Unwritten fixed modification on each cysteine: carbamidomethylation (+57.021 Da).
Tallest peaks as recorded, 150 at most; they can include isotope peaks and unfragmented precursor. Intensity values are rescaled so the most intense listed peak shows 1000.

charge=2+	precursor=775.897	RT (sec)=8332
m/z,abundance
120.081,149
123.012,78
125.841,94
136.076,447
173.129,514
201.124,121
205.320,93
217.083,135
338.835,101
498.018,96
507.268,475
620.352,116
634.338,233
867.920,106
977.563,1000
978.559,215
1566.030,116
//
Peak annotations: 507.268 y4, 620.352 y5, 977.563 y8, 201.124 b2, 173.129 a2, 217.083 internal TD, 120.081 F immonium, 978.559 y8 isotope
Best match: VTDEEPFLIFANR
ID confidence: 0.90
Modified residues: none
Chemical formula: C71H107N17O22
Theoretical neutral mass: 1549.7777 Da
Explained intensity: 67%
Cleavages seen: 4 of 12
Protein match: Prolow-density lipoprotein receptor-related protein 1 (LRP1, Q07954)
Position in protein: 3024-3036
Protein's organism: Homo sapiens
Neutral mass: 1549.779 Da
Peptide ends: one end was not made by the enzyme

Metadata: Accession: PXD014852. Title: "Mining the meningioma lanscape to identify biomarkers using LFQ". Material from Homo sapiens was analysed. The sample: material: brain tumor tissue; clinical group: meningioma. Cleaved with trypsin. The mass spectrometer used was Q Exactive, with HCD as the fragmentation method.